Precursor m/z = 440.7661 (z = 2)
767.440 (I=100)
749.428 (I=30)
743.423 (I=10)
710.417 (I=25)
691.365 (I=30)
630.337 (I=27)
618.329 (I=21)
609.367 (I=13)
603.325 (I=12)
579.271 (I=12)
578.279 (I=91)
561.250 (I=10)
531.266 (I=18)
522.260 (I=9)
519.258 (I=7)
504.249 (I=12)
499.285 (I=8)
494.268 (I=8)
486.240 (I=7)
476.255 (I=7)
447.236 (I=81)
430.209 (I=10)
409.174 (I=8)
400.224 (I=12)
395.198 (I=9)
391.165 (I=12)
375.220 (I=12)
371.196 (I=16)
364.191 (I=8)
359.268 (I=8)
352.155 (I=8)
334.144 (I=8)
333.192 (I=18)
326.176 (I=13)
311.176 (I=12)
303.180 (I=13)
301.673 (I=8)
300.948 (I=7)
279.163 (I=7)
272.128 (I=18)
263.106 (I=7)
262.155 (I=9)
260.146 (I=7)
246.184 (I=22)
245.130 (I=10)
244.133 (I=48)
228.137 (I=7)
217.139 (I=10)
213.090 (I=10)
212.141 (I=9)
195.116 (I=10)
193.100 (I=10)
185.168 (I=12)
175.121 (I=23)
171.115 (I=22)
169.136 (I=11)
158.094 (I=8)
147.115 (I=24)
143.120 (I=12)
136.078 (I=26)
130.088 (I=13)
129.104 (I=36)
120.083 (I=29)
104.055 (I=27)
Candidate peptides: {"IGTSYIVK": "confident"}
Calculated mass: 879.5066 Da
Precursor error: +12.6 ppm
Protein's organism: Leuconostoc gelidum
Neutral mass: 879.518 Da
Order not fixed by the main ion series: S4-Y5
Peak labels:
m/z 147.12: y1
m/z 246.18: y2
m/z 359.27: y3
m/z 609.37: y5
m/z 710.42: y6
m/z 767.44: y7
m/z 171.12: b2
m/z 522.26: b5
m/z 129.10: y1-H2O
m/z 130.09: y1-NH3
m/z 749.43: y7-H2O
m/z 375.22: y7-H2O^2
m/z 504.25: b5-H2O
m/z 143.12: a2
m/z 494.27: a5
m/z 334.14: internal TSY-H2O
m/z 352.16: internal TSY
m/z 364.19: internal SYI
m/z 409.17: internal GTSY
m/z 136.08: imm. Y

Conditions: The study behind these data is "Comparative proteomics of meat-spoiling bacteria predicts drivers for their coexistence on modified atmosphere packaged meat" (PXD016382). Sample details: material: bacterial cells; medium: meat simulation medium; time: exponential growth phase. Proteins were cut into peptides with trypsin. The spectra come from Q Exactive HF-X, and fragmentation was by HCD.